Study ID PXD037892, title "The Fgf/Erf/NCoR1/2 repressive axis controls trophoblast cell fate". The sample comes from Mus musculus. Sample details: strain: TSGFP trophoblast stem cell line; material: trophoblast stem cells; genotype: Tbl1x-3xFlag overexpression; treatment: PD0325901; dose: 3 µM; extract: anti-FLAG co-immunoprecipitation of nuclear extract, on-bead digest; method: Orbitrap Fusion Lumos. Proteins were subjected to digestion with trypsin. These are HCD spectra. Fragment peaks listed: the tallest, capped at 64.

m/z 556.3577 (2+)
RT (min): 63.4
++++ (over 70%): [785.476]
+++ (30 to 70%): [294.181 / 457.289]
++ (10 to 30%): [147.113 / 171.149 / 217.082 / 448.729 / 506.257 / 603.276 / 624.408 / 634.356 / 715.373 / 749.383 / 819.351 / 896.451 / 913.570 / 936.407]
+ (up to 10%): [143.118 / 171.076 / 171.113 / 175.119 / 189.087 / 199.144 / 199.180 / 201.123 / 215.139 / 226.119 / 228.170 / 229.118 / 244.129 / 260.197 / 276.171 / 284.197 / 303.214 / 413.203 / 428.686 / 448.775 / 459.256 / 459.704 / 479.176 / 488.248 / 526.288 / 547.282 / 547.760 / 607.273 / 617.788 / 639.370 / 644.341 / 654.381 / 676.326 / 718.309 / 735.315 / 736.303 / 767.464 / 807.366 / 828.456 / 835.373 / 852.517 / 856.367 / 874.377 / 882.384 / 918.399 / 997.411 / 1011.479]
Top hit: VVKPESVLIK
ID confidence: 0.90
Precursor error: -0.4 ppm
Bonds covered: 4 of 9
Protein match: Symplekin (Sympk, Q80X82)
Species: Mus musculus
Order taken from the database: P4-L8
What each peak is:
| m/z | ion |
|---|---|
| 785.48 | y7 |
| 457.29 | y8++ |
| 913.57 | y8 |
| 147.11 | y1 |
| 171.15 | a2 |
| 199.14 | b2 |
| 526.29 | int. PESVL |
| 767.46 | y7-H2O |
| 448.78 | y8-NH3++ |
| 852.52 | b8 |
| 639.37 | int. PESVLI |
| 260.20 | y2 |
| 413.20 | int. PESV |
Probably mixed in: TDFDKPDFK (2+), giving b2 217.08, y2 294.18, b4 479.18, y4 506.26, b5 607.27, y5 634.36, y6 749.38, b7 819.35, y7 896.45, y8 1011.48